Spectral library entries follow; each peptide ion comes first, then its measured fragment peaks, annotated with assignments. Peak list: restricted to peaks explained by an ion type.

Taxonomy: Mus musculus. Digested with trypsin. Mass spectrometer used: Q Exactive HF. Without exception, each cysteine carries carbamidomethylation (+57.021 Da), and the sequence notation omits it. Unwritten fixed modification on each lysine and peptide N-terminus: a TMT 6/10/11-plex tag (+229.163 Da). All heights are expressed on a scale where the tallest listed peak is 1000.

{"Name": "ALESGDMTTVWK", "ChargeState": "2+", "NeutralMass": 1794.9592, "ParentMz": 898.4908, "mass": [1253.646,1234.621,1216.609,1135.555,1117.538,1034.505,1016.491,994.566,933.455,863.520,802.416,762.475,687.388,661.425,630.367,602.373,562.356,543.335,515.339,414.292,386.297,376.276,301.208,273.213,230.171,159.092], "int": [24,28,32,63,64,76,25,44,85,30,294,47,24,70,55,66,260,165,50,140,62,392,302,156,1000,40], "ion": ["y9","b10","b10-H2O","b9","b9-H2O","b8","b8-H2O","y6","b7","y5","b6","y4","b5","y3","b4","a4","y2","b3","a3","b2","a2","y1","b1","a1","intact tag","imm(W)"]}
Estimated confidence: confident

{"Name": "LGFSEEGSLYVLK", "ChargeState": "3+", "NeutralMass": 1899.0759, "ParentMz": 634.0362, "mass": [1312.663,1149.601,1131.588,1121.607,1036.517,1018.506,1008.523,949.485,892.463,864.467,763.420,751.493,745.408,735.424,616.367,588.429,547.345,519.350,489.361,400.277,376.276,359.249,343.255,315.260,277.155,263.140,259.092,249.160,241.082,235.144,230.171,217.082,201.124,199.071,173.129,145.061,136.076,120.081,102.056], "int": [24,120,40,64,443,478,214,268,210,56,470,306,57,122,150,479,283,94,1000,114,833,14,134,63,23,25,34,48,45,139,375,28,24,32,30,13,823,72,215], "ion": ["b10","b9","b9-H2O","a9","b8","b8-H2O","a8","b7","b6","a6","b5","y4","b5-H2O","a5","b4-H2O","y3","b3","a3","y2","b2","y1","y1-NH3","b1","a1","int(LY)","int(YV)","int(EE)","int(LY-CO)","int(EE-H2O)","int(YV-CO)","intact tag","int(SE)","int(SL)","int(SE-H2O)","int(SL-CO)","int(GS)","imm(Y)","imm(F)","imm(E)"]}
Estimated confidence: confident

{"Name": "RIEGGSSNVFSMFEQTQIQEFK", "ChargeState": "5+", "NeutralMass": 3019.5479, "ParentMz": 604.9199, "mass": [1129.620,1030.553,893.532,780.448,763.422,682.364,673.359,652.387,638.848,634.378,565.313,523.345,515.779,458.757,449.752,415.240,376.276,230.171,120.081,104.053,102.056,101.072], "int": [49,172,99,172,78,183,213,231,128,52,333,269,942,84,55,50,823,394,1000,94,133,125], "ion": ["b9","b8","y5","y4","y4-NH3","b11²⁺","b11-H2O²⁺","y3","b10²⁺","y3-H2O","b9²⁺","y2","b8²⁺","b7²⁺","b7-H2O²⁺","b6²⁺","y1","intact tag","imm(F)","imm(M)","imm(E)","imm(Q)"]}
Estimated confidence: confident

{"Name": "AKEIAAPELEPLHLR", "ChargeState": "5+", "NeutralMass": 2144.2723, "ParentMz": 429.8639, "mass": [1006.570,877.528,764.443,635.400,618.373,538.347,521.838,486.319,469.231,450.800,425.262,408.236,394.258,373.719,348.203,340.187,329.737,318.203,288.203,251.151,243.134,230.171,227.103,223.156,215.139,213.135,199.108,175.119,110.072,102.056], "int": [60,104,80,465,48,70,84,524,53,569,168,65,1000,36,49,72,82,105,110,69,48,121,277,39,151,50,215,147,191,67], "ion": ["y8","y7","y6","y5","y5-NH3","y4","b6²⁺","b5²⁺","int(PELE)","b4²⁺","y3","y3-NH3","b3²⁺","y6-H2O²⁺","int(PLH)","int(PEL)","b2²⁺","y5²⁺","y2","int(LH)","int(EI)","intact tag","int(PE)","int(LH-CO)","int(EI-CO)","y3²⁺","int(PE-CO)","y1","imm(H)","imm(E)"]}
Estimated confidence: confident

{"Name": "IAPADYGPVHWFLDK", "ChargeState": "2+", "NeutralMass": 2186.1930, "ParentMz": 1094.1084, "mass": [1250.674,1113.615,1085.619,1074.595,937.538,917.494,860.474,751.457,697.410,625.842,604.388,582.382,554.387,504.211,491.303,447.188,414.292,391.208,386.297,376.276,355.162,343.255,334.188,324.146,315.260,296.151,284.124,230.171,169.097,136.076,120.081,110.072], "int": [24,60,46,62,114,87,42,119,229,17,77,31,27,24,75,17,296,22,68,381,20,474,19,76,333,33,57,1000,23,21,27,164], "ion": ["b10","b9","a9","y6","y5","b7","b6","y4","b5","b10²⁺","y3","b4","a4","int(PADYG)","y2","int(PADY)","b2","int(GPVH)","a2","y1","int(APAD)","b1","int(PVH)","int(HW)","a1","int(HW-CO)","int(PAD)","intact tag","int(AP)","imm(Y)","imm(F)","imm(H)"]}
Estimated confidence: confident